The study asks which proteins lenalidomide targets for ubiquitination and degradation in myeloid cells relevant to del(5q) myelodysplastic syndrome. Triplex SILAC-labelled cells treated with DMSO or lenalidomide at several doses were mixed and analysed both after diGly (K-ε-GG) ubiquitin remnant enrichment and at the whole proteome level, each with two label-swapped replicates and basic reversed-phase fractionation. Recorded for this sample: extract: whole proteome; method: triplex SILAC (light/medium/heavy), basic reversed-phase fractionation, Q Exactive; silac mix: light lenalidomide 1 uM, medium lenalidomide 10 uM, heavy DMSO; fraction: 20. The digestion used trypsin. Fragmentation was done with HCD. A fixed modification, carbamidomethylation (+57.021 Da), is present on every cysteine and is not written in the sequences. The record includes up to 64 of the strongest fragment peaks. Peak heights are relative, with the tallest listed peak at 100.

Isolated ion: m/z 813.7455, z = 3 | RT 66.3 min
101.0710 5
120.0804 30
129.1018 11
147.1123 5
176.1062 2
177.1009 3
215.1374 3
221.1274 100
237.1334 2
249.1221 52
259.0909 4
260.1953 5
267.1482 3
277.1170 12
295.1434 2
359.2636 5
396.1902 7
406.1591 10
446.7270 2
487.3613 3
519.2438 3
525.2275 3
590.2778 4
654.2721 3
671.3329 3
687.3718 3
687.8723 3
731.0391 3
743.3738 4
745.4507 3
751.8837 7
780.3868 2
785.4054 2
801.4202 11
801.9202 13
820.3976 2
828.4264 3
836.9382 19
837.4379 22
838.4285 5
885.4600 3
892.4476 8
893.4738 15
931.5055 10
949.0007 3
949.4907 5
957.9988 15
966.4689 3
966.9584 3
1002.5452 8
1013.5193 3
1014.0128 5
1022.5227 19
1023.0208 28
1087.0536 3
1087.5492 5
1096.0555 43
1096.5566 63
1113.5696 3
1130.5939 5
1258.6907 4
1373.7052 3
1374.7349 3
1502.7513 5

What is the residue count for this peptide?
21 amino acid residues.

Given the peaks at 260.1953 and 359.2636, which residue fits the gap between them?
The gap equals 99.0683 and corresponds to valine (V), which has a residue mass of 99.0684.

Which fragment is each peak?
147.1123 → y1
260.1953 → y2
359.2636 → y3
487.3613 → y4
745.4507 → y6
931.5055 → y8
1002.5452 → y9
1130.5939 → y10
1258.6907 → y11
687.3718 → y12^2+
1502.7513 → y13
751.8837 → y13^2+
801.4202 → y14^2+
836.9382 → y15^2+
893.4738 → y16^2+
957.9988 → y17^2+
1022.5227 → y18^2+
1096.0555 → y19^2+
731.0391 → y19^3+
249.1221 → b2
396.1902 → b3
525.2275 → b4
654.2721 → b5
129.1018 → y1-18
1113.5696 → y10-17
743.3738 → y13-17^2+
828.4264 → y15-17^2+
949.0007 → y17-18^2+
949.4907 → y17-17^2+
1013.5193 → y18-18^2+
1014.0128 → y18-17^2+
1087.0536 → y19-18^2+
1087.5492 → y19-17^2+
221.1274 → a2
259.0909 → internal EE
267.1482 → internal FF-28
277.1170 → internal FE
295.1434 → internal FF
406.1591 → internal FEE
519.2438 → internal FEEL
101.0710 → immonium Q
120.0804 → immonium F
687.8723 → y12^2+ isotope
801.9202 → y14^2+ isotope
837.4379 → y15^2+ isotope
1023.0208 → y18^2+ isotope
1096.5566 → y19^2+ isotope

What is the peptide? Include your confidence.
TFFEELAVEDKQAGEEEKVLK
Estimated confidence: confident, 99%